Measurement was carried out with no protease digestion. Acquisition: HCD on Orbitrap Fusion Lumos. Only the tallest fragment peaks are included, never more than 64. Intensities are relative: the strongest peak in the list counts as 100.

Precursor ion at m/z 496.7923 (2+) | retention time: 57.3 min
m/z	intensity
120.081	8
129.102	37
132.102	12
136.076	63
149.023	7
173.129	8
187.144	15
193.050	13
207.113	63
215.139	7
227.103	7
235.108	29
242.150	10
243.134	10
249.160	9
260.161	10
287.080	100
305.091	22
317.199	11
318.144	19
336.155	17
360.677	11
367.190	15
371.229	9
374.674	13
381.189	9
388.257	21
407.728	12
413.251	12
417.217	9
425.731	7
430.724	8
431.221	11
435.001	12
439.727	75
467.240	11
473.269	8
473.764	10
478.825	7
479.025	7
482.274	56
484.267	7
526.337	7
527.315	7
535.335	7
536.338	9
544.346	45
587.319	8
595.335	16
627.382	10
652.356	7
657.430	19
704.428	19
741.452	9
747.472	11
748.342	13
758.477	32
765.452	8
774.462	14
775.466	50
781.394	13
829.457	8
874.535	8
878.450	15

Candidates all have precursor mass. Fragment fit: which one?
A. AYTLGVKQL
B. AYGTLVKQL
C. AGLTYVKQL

Option A.

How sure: 99%
Fragment matches:
mz,ion
132.10,y1
136.08,Imm-Y
207.11,a2
235.11,b2
242.15,y2-H2O
243.13,y2-NH3
260.16,y2
318.14,b3-H2O
336.16,b3
371.23,y3-NH3
388.26,y3
413.25,int. GVKQ
527.32,y5-NH3
544.35,y5
587.32,b6-H2O
657.43,y6
741.45,y7-NH3
758.48,y7